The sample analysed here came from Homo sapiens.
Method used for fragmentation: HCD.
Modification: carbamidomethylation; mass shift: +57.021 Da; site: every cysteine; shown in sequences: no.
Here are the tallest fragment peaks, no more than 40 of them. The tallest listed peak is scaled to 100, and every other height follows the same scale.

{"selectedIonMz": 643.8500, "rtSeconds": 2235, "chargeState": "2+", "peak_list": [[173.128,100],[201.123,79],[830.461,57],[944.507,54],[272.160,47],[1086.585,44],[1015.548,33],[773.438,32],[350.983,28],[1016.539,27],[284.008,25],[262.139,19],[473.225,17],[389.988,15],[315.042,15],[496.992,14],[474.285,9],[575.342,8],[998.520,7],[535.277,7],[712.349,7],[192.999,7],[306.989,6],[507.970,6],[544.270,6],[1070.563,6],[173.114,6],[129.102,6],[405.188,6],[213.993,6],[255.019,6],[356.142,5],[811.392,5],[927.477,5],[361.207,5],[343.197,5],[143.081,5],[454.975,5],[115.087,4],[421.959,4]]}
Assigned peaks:
- 262.14: y2+ +DK
- 361.21: y3+ +V
- 474.29: y4+ +L
- 575.34: y5+ +T
- 773.44: y7+ +PT
- 830.46: y8+ +G
- 944.51: y9+ +N
- 1015.55: y10+ +A
- 1086.59: y11+ +A
- 201.12: b2+ +SL
- 272.16: b3+ +A
- 343.20: b4+ +A
- 129.10: y1-H2O+
- 927.48: y9-NH3+
- 998.52: y10-NH3+
- 535.28: y11-NH3++
- 173.13: a2+
- 115.09: internal AA-CO
- 143.08: internal AA
Top hit: SLAANGPTTLVDK
Reliability: confident
Close rivals: none found
Mods: none | Chemical formula: C55H95N15O20 | Matched intensity: 70% | Taxon: Homo sapiens